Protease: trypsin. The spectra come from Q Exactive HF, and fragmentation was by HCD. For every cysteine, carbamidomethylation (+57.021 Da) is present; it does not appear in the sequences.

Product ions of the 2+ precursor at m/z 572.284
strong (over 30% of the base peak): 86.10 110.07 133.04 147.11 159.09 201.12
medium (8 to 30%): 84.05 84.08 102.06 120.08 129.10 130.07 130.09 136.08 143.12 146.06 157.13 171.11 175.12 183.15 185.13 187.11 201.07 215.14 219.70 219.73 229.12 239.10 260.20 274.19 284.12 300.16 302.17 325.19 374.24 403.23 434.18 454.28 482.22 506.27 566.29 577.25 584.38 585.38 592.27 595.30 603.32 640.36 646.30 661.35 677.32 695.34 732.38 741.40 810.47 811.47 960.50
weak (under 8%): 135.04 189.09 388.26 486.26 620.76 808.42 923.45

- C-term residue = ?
  Lysine [K].

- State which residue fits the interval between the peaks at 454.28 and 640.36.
  The spacing of 186.08 matches tryptophan (W), whose residue mass is 186.08.

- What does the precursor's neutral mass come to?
  Neutral mass: 1142.553 Da; formula: (m/z − 1.00728) × 2.

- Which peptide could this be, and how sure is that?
  ESWTWGHIK
Confidence: 99%
Competing matches: nothing close

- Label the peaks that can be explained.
  86.10 -> imm(L/I), 159.09 -> imm(W), 110.07 -> imm(H), 147.11 -> y(1), 84.08 -> imm(K-NH3), 130.09 -> y(1)-NH3, 129.10 -> y(1)-H2O, 741.40 -> y(6), 482.22 -> TWGH internal, 102.06 -> a(1), 640.36 -> y(5), 84.05 -> imm(E-H2O), 260.20 -> y(2), 454.28 -> y(4), 189.09 -> a(2)
Probable second peptide in the scan: ALDLASADAAVK (2+), giving 185.13 -> b(2), 300.16 -> b(3), 388.26 -> y(4), 661.35 -> y(7), 960.50 -> y(10)